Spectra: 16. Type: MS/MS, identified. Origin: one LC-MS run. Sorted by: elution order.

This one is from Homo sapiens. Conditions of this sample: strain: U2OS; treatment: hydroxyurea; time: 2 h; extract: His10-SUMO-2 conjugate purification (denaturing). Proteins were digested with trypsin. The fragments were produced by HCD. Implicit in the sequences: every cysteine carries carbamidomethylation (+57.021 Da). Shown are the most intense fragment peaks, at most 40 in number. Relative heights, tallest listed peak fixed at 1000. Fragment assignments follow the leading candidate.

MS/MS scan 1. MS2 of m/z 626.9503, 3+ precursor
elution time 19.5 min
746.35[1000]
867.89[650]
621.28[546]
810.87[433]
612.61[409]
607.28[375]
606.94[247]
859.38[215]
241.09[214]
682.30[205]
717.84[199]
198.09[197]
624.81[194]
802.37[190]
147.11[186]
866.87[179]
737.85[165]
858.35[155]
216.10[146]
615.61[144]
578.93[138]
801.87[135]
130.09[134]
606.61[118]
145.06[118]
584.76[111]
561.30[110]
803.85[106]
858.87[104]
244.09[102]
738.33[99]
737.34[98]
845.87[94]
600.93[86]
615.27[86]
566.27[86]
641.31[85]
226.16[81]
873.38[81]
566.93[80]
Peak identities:
746.35  y15²⁺
867.89  y17²⁺
621.28  precursor-NH3³⁺
810.87  y16²⁺
607.28  y5
859.38  y17-NH3²⁺
241.09  b2-H2O
717.84  y14²⁺
624.81  y12²⁺
802.37  y16-NH3²⁺
147.11  y1
866.87  b17²⁺
737.85  y15-NH3²⁺
858.35  b17-NH3²⁺
216.10  NE-CO internal
578.93  y17³⁺
801.87  y16-H2O²⁺
130.09  y1-NH3
145.06  b1
244.09  NE internal
737.34  y15-H2O²⁺
Proposed peptide: [+43.0058]-TNEGGEGRAGGSRMEAEK
Reliability: 0.90
Other candidates: n/a
Mods: carbamylation on the N-terminus | Measured neutral mass: 1877.829 Da

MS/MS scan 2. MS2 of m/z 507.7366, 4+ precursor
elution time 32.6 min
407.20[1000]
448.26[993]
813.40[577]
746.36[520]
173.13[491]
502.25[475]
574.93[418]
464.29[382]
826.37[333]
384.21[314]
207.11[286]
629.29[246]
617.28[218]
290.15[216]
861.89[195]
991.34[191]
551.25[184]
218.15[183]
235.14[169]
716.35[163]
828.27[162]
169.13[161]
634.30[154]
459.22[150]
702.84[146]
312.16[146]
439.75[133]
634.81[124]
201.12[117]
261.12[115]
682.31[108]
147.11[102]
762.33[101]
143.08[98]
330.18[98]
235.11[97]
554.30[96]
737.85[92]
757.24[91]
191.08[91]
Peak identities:
448.26  y7²⁺
746.36  y12²⁺
574.93  y14³⁺
826.37  y13²⁺
629.29  y15³⁺
861.89  y14²⁺
551.25  y13³⁺
702.84  y11²⁺
439.75  y7-NH3²⁺
147.11  y1
143.08  b1
554.30  y9²⁺
737.85  y12-NH3²⁺
Proposed peptide: [+43.0058]-VYACSHCPDSRRTFTK
Reliability: 0.99
Other candidates: n/a
Mods: carbamylation on the N-terminus | Measured neutral mass: 2026.917 Da

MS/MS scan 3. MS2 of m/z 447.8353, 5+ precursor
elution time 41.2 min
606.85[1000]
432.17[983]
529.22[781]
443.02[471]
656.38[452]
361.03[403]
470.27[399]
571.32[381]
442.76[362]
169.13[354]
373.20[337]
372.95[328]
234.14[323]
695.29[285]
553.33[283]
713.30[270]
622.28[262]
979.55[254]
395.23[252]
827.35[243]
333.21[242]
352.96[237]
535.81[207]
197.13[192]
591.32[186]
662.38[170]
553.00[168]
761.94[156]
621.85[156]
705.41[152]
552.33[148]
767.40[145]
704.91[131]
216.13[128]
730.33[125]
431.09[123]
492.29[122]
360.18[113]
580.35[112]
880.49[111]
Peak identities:
606.85  y11²⁺
432.17  b3
529.22  b4
656.38  y12²⁺
470.27  y13³⁺
571.32  y10²⁺
169.13  PV-CO internal
234.14  y2
695.29  b6-H2O
713.30  b6
827.35  b7
333.21  y3
535.81  y9²⁺
197.13  PV internal
761.94  y14²⁺
705.41  y13²⁺ 13C
704.91  y13²⁺
216.13  y2-H2O
492.29  y8²⁺
Proposed peptide: CRDPPSNPVAASPRFHLVSK
Reliability: 0.98
Other candidates: n/a
Mods: only the fixed ones | Measured neutral mass: 2234.140 Da

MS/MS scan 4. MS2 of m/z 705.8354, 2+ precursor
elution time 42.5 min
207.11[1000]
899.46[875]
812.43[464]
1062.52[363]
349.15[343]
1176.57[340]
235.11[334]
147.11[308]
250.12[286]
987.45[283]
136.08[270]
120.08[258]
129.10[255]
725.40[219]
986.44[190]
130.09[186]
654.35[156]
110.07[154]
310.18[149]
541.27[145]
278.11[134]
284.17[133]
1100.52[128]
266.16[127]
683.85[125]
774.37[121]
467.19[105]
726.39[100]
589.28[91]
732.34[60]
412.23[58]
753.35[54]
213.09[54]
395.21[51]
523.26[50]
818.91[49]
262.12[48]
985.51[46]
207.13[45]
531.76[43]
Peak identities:
207.11  a2
899.46  y8
812.43  y7
1062.52  y9
349.15  b3
1176.57  y10
235.11  b2
147.11  y1
250.12  NY-CO internal
136.08  imm. Y
120.08  imm. F
129.10  y1-H2O
725.40  y6
130.09  y1-NH3
654.35  y5
110.07  imm. H
541.27  y4
278.11  NY internal
284.17  y2
266.16  y2-H2O
412.23  y3
395.21  y3-NH3
523.26  y4-H2O
262.12  FN internal
Proposed peptide: SFNYSSALEQHK
Reliability: 0.99
Other candidates: n/a
Mods: none | Measured neutral mass: 1409.656 Da

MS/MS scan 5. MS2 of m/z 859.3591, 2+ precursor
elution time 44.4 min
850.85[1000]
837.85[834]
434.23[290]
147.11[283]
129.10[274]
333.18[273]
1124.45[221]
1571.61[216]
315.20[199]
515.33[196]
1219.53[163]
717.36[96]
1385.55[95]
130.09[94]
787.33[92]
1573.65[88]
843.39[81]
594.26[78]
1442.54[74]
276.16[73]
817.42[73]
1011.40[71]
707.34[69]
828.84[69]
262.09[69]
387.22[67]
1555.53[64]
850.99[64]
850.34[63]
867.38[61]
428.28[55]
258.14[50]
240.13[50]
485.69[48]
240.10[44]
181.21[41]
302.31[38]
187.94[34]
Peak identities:
850.85  precursor-NH3²⁺
434.23  y4
147.11  y1
129.10  y1-H2O
333.18  y3
1124.45  b8
1571.61  b12
1385.55  b10
130.09  y1-NH3
787.33  y12²⁺
1573.65  y12
594.26  y5
1442.54  b11
276.16  y2
1011.40  b7
707.34  y6
262.09  CT internal
850.34  precursor-H2O²⁺
867.38  y7
258.14  y2-H2O
Proposed peptide: [+43.0058]-TCENFRCLCTGEK
Reliability: 0.99
Other candidates: n/a
Mods: carbamylation on the N-terminus | Measured neutral mass: 1716.704 Da

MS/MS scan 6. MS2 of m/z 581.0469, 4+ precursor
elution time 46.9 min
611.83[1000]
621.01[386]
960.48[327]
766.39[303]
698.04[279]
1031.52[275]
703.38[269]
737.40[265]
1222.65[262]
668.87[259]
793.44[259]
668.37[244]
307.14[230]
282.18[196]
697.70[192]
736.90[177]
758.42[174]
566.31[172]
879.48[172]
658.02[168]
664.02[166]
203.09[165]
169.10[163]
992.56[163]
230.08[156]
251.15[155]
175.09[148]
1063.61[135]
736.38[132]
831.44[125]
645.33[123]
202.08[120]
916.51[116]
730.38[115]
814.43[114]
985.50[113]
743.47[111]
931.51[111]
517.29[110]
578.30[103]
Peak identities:
611.83  y10²⁺
621.01  y15³⁺
698.04  y17³⁺ 13C
737.40  y12²⁺ 13C
1222.65  y10
668.87  y11²⁺ 13C
793.44  y13²⁺
668.37  y11²⁺
307.14  y2
697.70  y17³⁺
736.90  y12²⁺
664.02  y16³⁺
230.08  b2
202.08  a2
Proposed peptide: NDTEFQLHIPVQRQVAHCK picked at isotope +1
Reliability: 0.85
Other candidates: something else - 0.15
Mods: only the fixed ones | Measured neutral mass: 2320.158 Da (M+1 peak)

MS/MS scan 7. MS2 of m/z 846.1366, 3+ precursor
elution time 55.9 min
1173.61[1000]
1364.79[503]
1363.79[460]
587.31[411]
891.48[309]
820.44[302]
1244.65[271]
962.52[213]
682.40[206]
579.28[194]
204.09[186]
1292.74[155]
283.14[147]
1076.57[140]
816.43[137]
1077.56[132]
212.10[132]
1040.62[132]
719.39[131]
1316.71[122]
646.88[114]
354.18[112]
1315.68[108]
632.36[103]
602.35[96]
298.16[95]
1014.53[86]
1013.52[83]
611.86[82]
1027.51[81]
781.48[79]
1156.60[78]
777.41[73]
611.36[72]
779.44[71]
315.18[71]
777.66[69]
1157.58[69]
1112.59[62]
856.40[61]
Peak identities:
1173.61  y12
1364.79  b13 13C
1363.79  b13
587.31  y12²⁺
891.48  y9
820.44  y8
1244.65  y13
962.52  y10
682.40  b13²⁺
1292.74  b12
283.14  APN internal
1076.57  y11
212.10  PN internal
719.39  y7
646.88  b12²⁺
354.18  AAPN internal
1315.68  y14
632.36  y6
602.35  b11-H2O²⁺
298.16  b2-NH3
611.86  b11²⁺ 13C
781.48  b6
1156.60  y12-NH3
611.36  b11²⁺
779.44  b15-NH3²⁺
315.18  b2
Proposed peptide: KWKPLQGVGNLAAPNAATSSAVEVK
Reliability: 0.90
Other candidates: n/a
Mods: none | Measured neutral mass: 2535.388 Da

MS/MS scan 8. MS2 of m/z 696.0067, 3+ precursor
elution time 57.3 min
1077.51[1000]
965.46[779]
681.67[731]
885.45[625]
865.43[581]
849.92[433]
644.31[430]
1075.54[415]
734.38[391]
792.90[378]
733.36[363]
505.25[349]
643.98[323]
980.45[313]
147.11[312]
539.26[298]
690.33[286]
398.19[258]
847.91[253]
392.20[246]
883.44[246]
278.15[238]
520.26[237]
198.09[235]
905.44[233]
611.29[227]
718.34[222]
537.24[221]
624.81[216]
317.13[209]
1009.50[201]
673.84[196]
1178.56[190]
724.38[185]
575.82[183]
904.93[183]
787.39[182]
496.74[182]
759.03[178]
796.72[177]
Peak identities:
1077.51  y9
965.46  y16²⁺
885.45  y15²⁺
865.43  y7
849.92  y14²⁺
644.31  y16³⁺ 13C
734.38  y6
792.90  y13²⁺
505.25  b8²⁺
643.98  y16³⁺
980.45  y8
147.11  y1
539.26  y9²⁺
690.33  precursor-NH3³⁺
398.19  b6²⁺
847.91  b14²⁺
392.20  y3
278.15  y2
520.26  y4
611.29  b10²⁺
718.34  b12-H2O²⁺
317.13  b2
1009.50  b8
1178.56  y10
724.38  y12²⁺
904.93  b15²⁺
496.74  b8-NH3²⁺
Proposed peptide: [+43.0058]-LCANHRITPDMTLQNMK
Reliability: 0.99
Other candidates: n/a
Mods: carbamylation on the N-terminus | Measured neutral mass: 2084.998 Da

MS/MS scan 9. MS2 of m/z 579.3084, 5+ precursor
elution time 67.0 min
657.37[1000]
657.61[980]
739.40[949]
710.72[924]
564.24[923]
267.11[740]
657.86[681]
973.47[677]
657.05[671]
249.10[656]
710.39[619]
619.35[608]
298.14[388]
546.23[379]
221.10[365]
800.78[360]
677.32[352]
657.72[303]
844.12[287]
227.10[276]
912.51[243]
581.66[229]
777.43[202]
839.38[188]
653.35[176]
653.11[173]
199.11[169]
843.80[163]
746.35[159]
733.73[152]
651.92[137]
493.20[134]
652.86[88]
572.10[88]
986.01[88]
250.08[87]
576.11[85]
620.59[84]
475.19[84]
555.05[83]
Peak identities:
739.40  y18³⁺
710.72  y17³⁺ 13C
564.24  b5
267.11  b2
657.05  y16³⁺
249.10  b2-H2O
710.39  y17³⁺
619.35  y15³⁺
298.14  PEA internal
546.23  b5-H2O
800.78  y20³⁺
677.32  b6
227.10  PE internal
581.66  y14³⁺
199.11  PE-CO internal
843.80  y21³⁺
746.35  b7-H2O
493.20  b4
475.19  b4-H2O
Proposed peptide: EHPEALSCLLLQLRREKPSEEMVK
Reliability: 0.90
Other candidates: n/a
Mods: only the fixed ones | Measured neutral mass: 2891.506 Da

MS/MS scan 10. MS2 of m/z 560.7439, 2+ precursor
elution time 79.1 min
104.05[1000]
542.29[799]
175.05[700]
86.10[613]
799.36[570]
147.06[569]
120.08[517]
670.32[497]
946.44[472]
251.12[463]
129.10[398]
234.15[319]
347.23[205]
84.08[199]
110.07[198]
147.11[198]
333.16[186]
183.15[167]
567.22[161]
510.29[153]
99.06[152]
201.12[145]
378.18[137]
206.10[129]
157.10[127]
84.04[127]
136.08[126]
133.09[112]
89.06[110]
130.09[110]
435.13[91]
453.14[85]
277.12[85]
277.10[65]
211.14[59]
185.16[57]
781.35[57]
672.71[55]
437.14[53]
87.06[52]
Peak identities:
104.05  imm. M
175.05  b1
86.10  imm. L/I
799.36  y6
147.06  a1
120.08  imm. F
670.32  y5
946.44  y7
129.10  y1-H2O
234.15  y2
347.23  y3
84.08  imm. K-NH3
147.11  y1
510.29  y4
201.12  LS internal
84.04  imm. E-H2O
136.08  imm. Y
130.09  y1-NH3
435.13  ECY-H2O internal
453.14  ECY internal
781.35  y6-H2O
Proposed peptide: [+43.0058]-MFECYLSK
Reliability: 0.99
Other candidates: n/a
Mods: carbamylation on the N-terminus | Measured neutral mass: 1119.473 Da

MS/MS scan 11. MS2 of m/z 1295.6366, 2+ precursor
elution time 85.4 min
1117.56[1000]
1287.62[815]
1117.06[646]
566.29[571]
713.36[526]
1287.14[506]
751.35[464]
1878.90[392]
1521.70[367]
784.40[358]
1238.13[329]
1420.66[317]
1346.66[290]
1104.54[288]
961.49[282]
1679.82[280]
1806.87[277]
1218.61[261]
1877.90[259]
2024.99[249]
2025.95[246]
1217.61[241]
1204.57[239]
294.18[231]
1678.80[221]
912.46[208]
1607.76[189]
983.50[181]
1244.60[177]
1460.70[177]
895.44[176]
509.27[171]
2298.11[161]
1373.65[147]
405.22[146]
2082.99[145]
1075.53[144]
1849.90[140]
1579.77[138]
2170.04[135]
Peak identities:
1117.56  y19²⁺ 13C
1117.06  y19²⁺
566.29  y5
713.36  y6
1878.90  y16
784.40  y7
1346.66  b11
1104.54  b9
1679.82  b14 13C
1806.87  b15
1218.61  b10 13C
1877.90  b16
1217.61  b10
294.18  y2
1678.80  b14
912.46  y8
1607.76  b13
983.50  y9
1244.60  y11
1460.70  b12
895.44  y8-NH3
509.27  y4
1373.65  y12
405.22  y3-NH3
1849.90  a16
1579.77  a13
Proposed peptide: DIEPRTTYQIENFAQAFGSQFK
Reliability: 0.99
Other candidates: n/a
Mods: none | Measured neutral mass: 2589.259 Da

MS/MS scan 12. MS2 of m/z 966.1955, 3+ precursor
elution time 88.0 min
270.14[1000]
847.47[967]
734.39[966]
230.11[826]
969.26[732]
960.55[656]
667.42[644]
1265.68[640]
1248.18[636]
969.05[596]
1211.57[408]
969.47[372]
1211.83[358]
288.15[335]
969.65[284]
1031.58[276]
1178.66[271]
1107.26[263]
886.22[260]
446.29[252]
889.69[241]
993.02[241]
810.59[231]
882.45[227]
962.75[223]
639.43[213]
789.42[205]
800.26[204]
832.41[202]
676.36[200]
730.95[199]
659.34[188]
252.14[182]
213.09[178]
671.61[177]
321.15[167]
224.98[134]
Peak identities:
270.14  b3-H2O
847.47  y7
734.39  y6
960.55  y8
1265.68  y11
1248.18  y23²⁺
288.15  b3
1031.58  y9
1178.66  y10
446.29  y4
Proposed peptide: LSSLPAEQHPVLLGSTSFALLCQLSVK picked at isotope +1
Reliability: 0.90
Other candidates: n/a
Mods: only the fixed ones | Measured neutral mass: 2895.565 Da (M+1 peak)

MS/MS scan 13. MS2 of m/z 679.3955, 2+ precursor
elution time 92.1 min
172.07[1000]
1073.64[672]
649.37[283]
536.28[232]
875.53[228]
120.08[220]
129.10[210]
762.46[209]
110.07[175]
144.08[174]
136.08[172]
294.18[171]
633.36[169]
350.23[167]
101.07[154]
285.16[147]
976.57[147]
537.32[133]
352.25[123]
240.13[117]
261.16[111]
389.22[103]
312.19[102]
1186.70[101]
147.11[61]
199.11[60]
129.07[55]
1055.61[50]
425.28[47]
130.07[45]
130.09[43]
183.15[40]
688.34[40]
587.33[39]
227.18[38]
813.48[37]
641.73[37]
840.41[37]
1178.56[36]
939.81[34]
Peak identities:
172.07  b1
1073.64  y10
649.37  y6
536.28  y5
875.53  y8
120.08  imm. F
129.10  y1-H2O
762.46  y7
144.08  a1
294.18  LPT-H2O internal
101.07  imm. Q
285.16  b2
976.57  y9
537.32  y10²⁺
261.16  y3
389.22  y4
312.19  LPT internal
147.11  y1
199.11  PT internal
1055.61  y10-H2O
425.28  LPTL internal
130.09  y1-NH3
227.18  LI internal
Proposed peptide: [+43.0058]-QLPTLILFQGGK
Reliability: 0.99
Other candidates: n/a
Mods: carbamylation on the N-terminus | Measured neutral mass: 1356.776 Da

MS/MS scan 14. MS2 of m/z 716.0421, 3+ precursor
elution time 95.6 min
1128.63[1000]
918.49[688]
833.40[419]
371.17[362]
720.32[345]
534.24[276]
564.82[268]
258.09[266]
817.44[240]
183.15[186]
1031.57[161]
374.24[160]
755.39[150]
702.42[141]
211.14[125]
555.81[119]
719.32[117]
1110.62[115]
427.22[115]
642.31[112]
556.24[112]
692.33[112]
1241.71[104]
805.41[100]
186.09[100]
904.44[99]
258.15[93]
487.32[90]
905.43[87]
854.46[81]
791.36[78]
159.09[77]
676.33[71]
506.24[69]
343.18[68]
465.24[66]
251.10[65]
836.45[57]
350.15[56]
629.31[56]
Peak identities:
1128.63  y10
918.49  y8
833.40  PCIYWL internal
371.17  PCI internal
720.32  PCIYW internal
534.24  PCIY internal
564.82  y10²⁺
258.09  PC internal
817.44  y7
183.15  LP-CO internal
1031.57  y9
374.24  y3
702.42  y6
211.14  LP internal
555.81  y10-H2O²⁺
719.32  b6
1110.62  y10-H2O
427.22  PLTD internal
642.31  PLTDSQ internal
1241.71  y11
186.09  b2
258.15  y2-NH3
487.32  y4
159.09  imm. W
350.15  YW internal
Proposed peptide: [+43.0058]-AAPCIYWLPLTDSQIVQK
Reliability: 0.99
Other candidates: n/a
Mods: carbamylation on the N-terminus | Measured neutral mass: 2145.104 Da

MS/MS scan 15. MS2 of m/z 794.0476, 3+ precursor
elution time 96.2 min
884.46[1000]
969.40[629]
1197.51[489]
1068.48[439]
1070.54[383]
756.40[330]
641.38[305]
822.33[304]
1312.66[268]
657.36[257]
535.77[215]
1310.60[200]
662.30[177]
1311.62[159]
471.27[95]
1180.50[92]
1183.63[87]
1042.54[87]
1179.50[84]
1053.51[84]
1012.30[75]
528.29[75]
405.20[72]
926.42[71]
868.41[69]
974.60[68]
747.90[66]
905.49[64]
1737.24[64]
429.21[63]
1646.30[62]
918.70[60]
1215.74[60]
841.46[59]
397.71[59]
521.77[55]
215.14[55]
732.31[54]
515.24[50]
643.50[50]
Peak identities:
884.46  b8
969.40  y7
1197.51  y9
1068.48  y8
1070.54  b9
756.40  b7
641.38  b6
822.33  y6
1312.66  b11
535.77  b9²⁺
1310.60  y10
662.30  y5
471.27  b4
1180.50  y9-NH3
1183.63  b10
1179.50  y9-H2O
1053.51  b9-NH3
528.29  b5
405.20  y3
429.21  WLE internal
515.24  y4-H2O
Proposed peptide: [+43.0058]-RSIAGIDQWLEVFCEQEEK
Reliability: 0.99
Other candidates: n/a
Mods: carbamylation on the N-terminus | Measured neutral mass: 2379.121 Da

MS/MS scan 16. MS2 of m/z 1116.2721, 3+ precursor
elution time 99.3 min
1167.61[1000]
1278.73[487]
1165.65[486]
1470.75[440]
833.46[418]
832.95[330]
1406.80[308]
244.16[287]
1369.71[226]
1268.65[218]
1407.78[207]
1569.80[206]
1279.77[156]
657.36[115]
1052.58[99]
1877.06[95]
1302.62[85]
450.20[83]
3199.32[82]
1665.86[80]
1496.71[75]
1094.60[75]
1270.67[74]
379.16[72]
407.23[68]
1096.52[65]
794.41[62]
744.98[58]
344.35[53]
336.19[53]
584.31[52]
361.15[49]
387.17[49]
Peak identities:
1167.61  y10
1278.73  b11
1165.65  b10
1470.75  y13
833.46  y15-NH3²⁺
832.95  b15²⁺
1406.80  b12
244.16  y2
1369.71  y12
1268.65  y11
1569.80  y14
1052.58  b9
1877.06  b17
450.20  SSQF internal
1665.86  y15-NH3
407.23  y3
584.31  y10²⁺
Proposed peptide: [+43.0058]-LASPELERLIIQSNGLVTTTPTSSQFLYPK
Reliability: 0.90
Other candidates: n/a
Mods: carbamylation on the N-terminus | Measured neutral mass: 3345.794 Da